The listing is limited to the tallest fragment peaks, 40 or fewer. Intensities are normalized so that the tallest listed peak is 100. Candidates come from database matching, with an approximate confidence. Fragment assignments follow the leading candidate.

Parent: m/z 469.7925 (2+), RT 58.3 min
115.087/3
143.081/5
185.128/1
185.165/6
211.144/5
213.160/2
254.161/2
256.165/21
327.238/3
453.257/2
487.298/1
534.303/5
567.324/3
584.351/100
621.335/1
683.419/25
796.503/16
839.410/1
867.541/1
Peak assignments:
  487.298 y4
  584.351 y5 +P
  683.419 y6 +V
  796.503 y7 +L
  867.541 y8 +A
  143.081 b2 +AA
  256.165 b3 +L
  185.128 y2-18
  567.324 y5-17
  115.087 a2
  185.165 int. LV-28
  213.160 int. LV
  254.161 int. PR
  453.257 int. PRQA
Proposed peptide: AALVPRQAL
Probability: 99%
Other candidates: none in contention
Explained intensity: 92%
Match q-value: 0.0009
Species: Homo sapiens
Observed mass: 937.570 Da
Residues whose order the peaks leave open: R6-L9

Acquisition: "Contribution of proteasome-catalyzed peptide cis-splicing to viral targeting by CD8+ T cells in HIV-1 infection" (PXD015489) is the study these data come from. Sample source (organism): Homo sapiens. Experimental condition: strain: CD4.221 HLA-C*03:03 transfectant; material: B cell line cells; treatment: HIV-1 NL4-3 infection; extract: HLA class I-bound peptides (W6/32 immunoprecipitation). No protease was added before measurement. MS used: Orbitrap Fusion Lumos.